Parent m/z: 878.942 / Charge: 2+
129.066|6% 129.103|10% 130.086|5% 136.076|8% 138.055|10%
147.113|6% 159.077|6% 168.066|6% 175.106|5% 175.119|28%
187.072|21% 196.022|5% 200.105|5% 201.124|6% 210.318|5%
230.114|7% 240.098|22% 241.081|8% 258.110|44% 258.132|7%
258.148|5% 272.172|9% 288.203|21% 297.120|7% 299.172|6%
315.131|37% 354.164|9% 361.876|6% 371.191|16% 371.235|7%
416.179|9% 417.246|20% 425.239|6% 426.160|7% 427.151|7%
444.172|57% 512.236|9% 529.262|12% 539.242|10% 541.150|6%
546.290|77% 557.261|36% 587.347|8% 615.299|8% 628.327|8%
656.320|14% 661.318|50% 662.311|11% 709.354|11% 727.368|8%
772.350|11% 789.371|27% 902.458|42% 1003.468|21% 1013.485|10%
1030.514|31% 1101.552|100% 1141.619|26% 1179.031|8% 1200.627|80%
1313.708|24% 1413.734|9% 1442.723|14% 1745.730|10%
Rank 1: GEQEIVAQLQN[Deamidated]EEIR
Confidence: 99%
PTMs: deamidation on N11 | Elemental formula: C73H121N21O29 | Monoisotopic mass: 1755.8639 Da | Backbone bonds with an ion: 13 of 14
Peak assignments: 1101.552 -> y9, 1200.627 -> y10, 546.290 -> y4, 444.172 -> b4, 661.318 -> y5, 258.110 -> EQ internal, 902.458 -> y7, 315.131 -> b3, 557.261 -> b5, 1030.514 -> y8, 175.119 -> y1, 789.371 -> y6, 1313.708 -> y11, 240.098 -> EQ-H2O internal, 187.072 -> b2, 288.203 -> y2, 417.246 -> y3, 371.191 -> QEI internal, 656.320 -> b6, 529.262 -> y4-NH3, 772.350 -> y6-NH3, 709.354 -> b7-H2O, 539.242 -> b5-H2O, 1013.485 -> y8-NH3, 416.179 -> a4, 727.368 -> b7, 628.327 -> a6, 426.160 -> b4-H2O, 427.151 -> b4-NH3, 297.120 -> b3-H2O, 230.114 -> EQ-CO internal, 299.172 -> VAQ internal, 159.077 -> a2, 200.105 -> AQ internal

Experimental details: Digestion enzyme: trypsin. MS/MS fragmentation: HCD.